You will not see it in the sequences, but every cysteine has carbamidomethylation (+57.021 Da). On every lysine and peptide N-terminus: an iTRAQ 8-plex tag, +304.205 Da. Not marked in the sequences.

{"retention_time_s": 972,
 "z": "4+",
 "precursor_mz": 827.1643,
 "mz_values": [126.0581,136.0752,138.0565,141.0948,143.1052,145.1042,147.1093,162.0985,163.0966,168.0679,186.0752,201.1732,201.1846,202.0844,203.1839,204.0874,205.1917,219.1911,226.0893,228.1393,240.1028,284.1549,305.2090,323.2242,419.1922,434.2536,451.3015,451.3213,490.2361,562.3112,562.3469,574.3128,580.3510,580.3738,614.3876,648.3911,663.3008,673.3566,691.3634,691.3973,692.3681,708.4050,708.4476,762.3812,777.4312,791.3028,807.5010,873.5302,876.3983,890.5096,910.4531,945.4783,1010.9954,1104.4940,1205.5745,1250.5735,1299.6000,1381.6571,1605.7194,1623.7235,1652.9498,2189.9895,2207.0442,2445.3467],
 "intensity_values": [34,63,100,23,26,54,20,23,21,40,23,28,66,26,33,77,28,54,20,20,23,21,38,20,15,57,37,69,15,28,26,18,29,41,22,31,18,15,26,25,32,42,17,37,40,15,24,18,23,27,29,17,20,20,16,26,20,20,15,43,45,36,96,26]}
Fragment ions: 136.0752 -> imm. Y; 434.2536 -> b1; 451.3213 -> y1; 562.3112 -> b2; 562.3469 -> y2-H2O; 580.3510 -> y2; 673.3566 -> b3-H2O; 691.3634 -> b3; 691.3973 -> y3-NH3; 762.3812 -> b4; 807.5010 -> y4; 910.4531 -> b13²⁺; 1010.9954 -> b15²⁺; 1205.5745 -> b8; 1299.6000 -> b20²⁺; 2189.9895 -> b17-NH3; 2207.0442 -> b17
Best hit: EQEANQSNFRDPVSNADYEVQEK, 99%
Modified residues: only the fixed ones; Monoisotopic mass: 3304.6058 Da; Error: +6.8 ppm; Intensity explained: 30%; Order taken from the database: N5-N8, F9-V13, S14-N15, A16-D17, Y18-E19

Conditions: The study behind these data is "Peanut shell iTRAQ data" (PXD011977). The sample comes from Arachis hypogaea. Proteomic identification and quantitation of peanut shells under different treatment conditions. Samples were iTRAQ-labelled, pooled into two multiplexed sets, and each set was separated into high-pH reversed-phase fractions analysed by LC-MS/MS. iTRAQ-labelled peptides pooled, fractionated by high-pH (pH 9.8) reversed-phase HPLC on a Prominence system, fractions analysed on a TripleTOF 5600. Sample details: run type: fraction series; material: shell; extract: high-pH reversed-phase peptide fraction; itraq channels: mixed treatment conditions. The enzyme used for digestion was trypsin. Mass spectrometer: TripleTOF 5600.